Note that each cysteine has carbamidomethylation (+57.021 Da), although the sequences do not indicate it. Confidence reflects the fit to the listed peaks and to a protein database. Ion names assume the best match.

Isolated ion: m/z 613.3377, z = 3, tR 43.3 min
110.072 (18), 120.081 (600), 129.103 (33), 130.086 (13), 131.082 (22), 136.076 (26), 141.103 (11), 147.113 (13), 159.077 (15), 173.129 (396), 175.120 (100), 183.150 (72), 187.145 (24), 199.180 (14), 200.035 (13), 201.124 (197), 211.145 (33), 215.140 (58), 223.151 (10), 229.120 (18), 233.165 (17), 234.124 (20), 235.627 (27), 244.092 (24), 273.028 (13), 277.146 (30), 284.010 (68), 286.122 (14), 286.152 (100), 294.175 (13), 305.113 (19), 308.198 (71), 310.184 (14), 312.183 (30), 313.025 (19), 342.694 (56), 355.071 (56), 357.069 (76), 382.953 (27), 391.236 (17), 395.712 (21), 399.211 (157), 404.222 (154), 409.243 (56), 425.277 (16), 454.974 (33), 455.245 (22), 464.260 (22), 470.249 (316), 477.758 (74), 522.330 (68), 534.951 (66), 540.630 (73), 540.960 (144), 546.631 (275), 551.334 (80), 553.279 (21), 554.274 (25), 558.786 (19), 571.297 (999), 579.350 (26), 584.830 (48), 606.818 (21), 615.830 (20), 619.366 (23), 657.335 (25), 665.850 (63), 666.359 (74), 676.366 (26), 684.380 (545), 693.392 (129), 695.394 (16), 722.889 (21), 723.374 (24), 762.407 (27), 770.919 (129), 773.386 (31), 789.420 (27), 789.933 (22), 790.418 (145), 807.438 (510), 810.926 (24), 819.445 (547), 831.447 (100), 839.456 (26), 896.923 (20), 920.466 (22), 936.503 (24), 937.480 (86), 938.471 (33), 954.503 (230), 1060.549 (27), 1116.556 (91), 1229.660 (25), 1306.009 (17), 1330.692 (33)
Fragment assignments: 175.120 -> y1 +R, 312.183 -> y2 +H, 399.211 -> y3 +S, 470.249 -> y4 +A, 235.627 -> y4(2+), 571.297 -> y5 +T, 286.152 -> y5(2+), 684.380 -> y6 +L, 342.694 -> y6(2+), 831.447 -> y7 +F, 1116.556 -> y10 +GNN, 558.786 -> y10(2+), 1330.692 -> y12 +TL, 665.850 -> y12(2+), 770.919 -> y14(2+) +PI, 819.445 -> y15(2+) +P, 546.631 -> y15(3+), 201.124 -> b2 +SL, 554.274 -> y5-17, 277.146 -> y5-18(2+), 606.818 -> y11-17(2+), 657.335 -> y12-17(2+), 762.407 -> y14-17(2+), 810.926 -> y15-17(2+), 173.129 -> a2, 131.082 -> internal-AS-28, 159.077 -> internal-AS, 183.150 -> internal-LP-28, 187.145 -> internal-IT-28, 211.145 -> internal-LP, 215.140 -> internal-IT, 308.198 -> internal-LPP, 409.243 -> internal-PPIT, 425.277 -> internal-PITL, 522.330 -> internal-PPITL, 579.350 -> internal-PPITLG, 110.072 -> immonium H, 120.081 -> immonium F
Candidate: SLPPITLGNNFLTASHR
Est. probability: 0.99
Modifications: none
Elemental formula: C82H132N24O24
Precursor error: +3.6 ppm
Bond coverage: 11 of 16
Protein: Ankyrin repeat domain-containing protein 55 (ANKRD55, Q3KP44)
Location: 436-452
Organism: Homo sapiens
Order not fixed by the main ion series: S1-L2, P4-I5, T6-L7, G8-N10

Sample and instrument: Organism of origin: Homo sapiens. How were the ions fragmented? By HCD.